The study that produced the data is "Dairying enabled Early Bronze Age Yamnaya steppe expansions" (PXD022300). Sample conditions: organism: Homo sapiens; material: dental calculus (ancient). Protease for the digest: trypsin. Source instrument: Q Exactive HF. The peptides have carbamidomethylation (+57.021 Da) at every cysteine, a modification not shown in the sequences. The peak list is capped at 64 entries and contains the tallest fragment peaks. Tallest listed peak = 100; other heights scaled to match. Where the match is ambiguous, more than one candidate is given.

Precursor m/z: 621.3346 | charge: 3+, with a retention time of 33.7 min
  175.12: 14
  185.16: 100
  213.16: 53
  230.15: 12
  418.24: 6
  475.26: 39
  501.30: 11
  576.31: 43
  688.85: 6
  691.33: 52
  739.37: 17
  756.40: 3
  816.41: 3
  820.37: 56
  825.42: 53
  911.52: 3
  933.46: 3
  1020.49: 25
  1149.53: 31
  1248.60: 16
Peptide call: VLTATKVESIEDTGSGVR
Chance of being right: 0.99
Modified residues: none | Formula: C78H136N22O30 | Precursor mass error: +1.4 ppm | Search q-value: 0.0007 | Neutral mass: 1860.982 Da
Matched peaks:
m/z 175.12: y1
m/z 418.24: y4
m/z 475.26: y5
m/z 576.31: y6
m/z 691.33: y7
m/z 820.37: y8
m/z 933.46: y9
m/z 1020.49: y10
m/z 1149.53: y11
m/z 1248.60: y12
m/z 688.85: y13^2+
m/z 739.37: y14^2+
m/z 825.42: y16^2+
m/z 213.16: b2
m/z 816.41: y16-H2O^2+
m/z 911.52: b9-H2O
m/z 185.16: a2
m/z 230.15: internal TK